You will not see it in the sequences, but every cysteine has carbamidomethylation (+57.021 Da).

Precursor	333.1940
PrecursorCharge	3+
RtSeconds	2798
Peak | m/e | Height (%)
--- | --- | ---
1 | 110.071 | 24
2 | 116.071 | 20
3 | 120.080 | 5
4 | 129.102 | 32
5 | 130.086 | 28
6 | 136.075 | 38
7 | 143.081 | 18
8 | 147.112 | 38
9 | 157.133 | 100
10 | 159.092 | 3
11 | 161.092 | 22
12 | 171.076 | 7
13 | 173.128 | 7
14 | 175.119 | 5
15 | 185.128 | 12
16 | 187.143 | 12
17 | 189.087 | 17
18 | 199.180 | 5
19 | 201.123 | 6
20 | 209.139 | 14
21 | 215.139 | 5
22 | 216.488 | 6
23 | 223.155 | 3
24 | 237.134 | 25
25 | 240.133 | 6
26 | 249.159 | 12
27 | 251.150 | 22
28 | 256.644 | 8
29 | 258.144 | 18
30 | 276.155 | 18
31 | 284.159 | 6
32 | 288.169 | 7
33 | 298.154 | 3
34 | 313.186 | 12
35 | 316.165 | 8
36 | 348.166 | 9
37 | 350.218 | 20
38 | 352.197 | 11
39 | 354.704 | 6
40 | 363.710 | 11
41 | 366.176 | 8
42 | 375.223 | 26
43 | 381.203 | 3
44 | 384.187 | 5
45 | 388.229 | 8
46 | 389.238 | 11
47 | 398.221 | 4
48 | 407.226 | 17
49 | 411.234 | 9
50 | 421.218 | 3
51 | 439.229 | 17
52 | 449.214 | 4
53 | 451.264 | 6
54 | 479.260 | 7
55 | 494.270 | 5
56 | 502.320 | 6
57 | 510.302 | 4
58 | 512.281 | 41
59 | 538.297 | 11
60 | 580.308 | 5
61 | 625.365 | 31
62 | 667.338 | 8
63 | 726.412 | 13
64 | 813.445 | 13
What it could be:
#1 ALSTLHVEK: secure
Chemical formula: C44H76N12O14; Error: -0.2 ppm; Explained intensity: 75%; Bond coverage: 7 of 8
Explained peaks: Imm-H at 110.071; y1-H2O at 129.102; y1-NH3 at 130.086; y1 at 147.112; a2 at 157.133; int. ST-CO at 161.092; int. ST-H2O at 171.076; int. LS-CO at 173.128; b2 at 185.128; int. TL-CO at 187.143; int. ST at 189.087; int. LS at 201.123; int. HV-CO at 209.139; int. TL at 215.139; int. LH-CO at 223.155; int. HV at 237.134; int. LH at 251.150; y4++ at 256.644; y2-H2O at 258.144; y2 at 276.155; y5++ at 313.186; int. HVE-H2O at 348.166; int. LHV at 350.218; int. TLH at 352.197; y6-H2O++ at 354.704; y6++ at 363.710; int. HVE at 366.176; y3 at 375.223; y7-H2O++ at 398.221; y7++ at 407.226; int. STLH at 439.229; int. TLHV at 451.264; int. LHVE at 479.260; y4-H2O at 494.270; y4 at 512.281; y5 at 625.365; y6 at 726.412; y7 at 813.445

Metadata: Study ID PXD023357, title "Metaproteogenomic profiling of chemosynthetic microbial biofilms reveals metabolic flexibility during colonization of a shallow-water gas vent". Experimental condition: organism: microbial mat metagenome (Epsilon- and Gammaproteobacteria); material: filamentous microbial biofilm; setting: shallow-water marine gas vent, about 3 m depth; extract: total protein, Laemmli buffer and urea, in-gel trypsin digest; method: label-free nanoLC-MS/MS, C18, Q Exactive HF, data-dependent acquisition. enzyme=trypsin.